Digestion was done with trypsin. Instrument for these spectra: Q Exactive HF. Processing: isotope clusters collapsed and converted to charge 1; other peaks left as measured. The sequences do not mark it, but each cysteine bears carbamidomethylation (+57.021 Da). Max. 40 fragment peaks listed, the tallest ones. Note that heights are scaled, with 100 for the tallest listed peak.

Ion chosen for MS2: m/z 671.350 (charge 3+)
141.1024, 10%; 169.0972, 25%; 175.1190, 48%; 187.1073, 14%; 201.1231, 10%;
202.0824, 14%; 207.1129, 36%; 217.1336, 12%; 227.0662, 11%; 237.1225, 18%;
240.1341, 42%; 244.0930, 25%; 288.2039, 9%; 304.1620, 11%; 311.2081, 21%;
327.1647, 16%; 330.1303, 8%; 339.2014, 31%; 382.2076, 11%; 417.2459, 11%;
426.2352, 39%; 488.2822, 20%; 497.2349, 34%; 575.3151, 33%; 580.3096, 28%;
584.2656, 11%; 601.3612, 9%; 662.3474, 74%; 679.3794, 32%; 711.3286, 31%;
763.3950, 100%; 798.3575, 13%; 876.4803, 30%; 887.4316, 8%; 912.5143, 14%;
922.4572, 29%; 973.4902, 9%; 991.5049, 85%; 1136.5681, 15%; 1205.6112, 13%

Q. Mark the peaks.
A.
141.10,a2
169.10,b2
175.12,y1
187.11,VS internal
240.13,b3
244.09,QD internal
304.16,y2
311.21,a4
330.13,DVD internal
339.20,b4
382.21,PGVQ internal
417.25,y3
426.24,b5
488.28,y4
497.23,PGVQD internal
575.32,y5
580.31,b7
662.35,y6
679.38,b8
763.40,y7
876.48,y8
922.46,b10
973.49,y9-H2O
991.50,y9
1136.57,b12
1205.61,y11

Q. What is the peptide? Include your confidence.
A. PAAVSPGVQDVDLTSSAIER
Confidence in the match: 99%
Other candidates: -

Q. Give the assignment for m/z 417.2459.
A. The peak at m/z 417.2459 is the ion y3, which here means the last 3 residues (IER), charge 1+.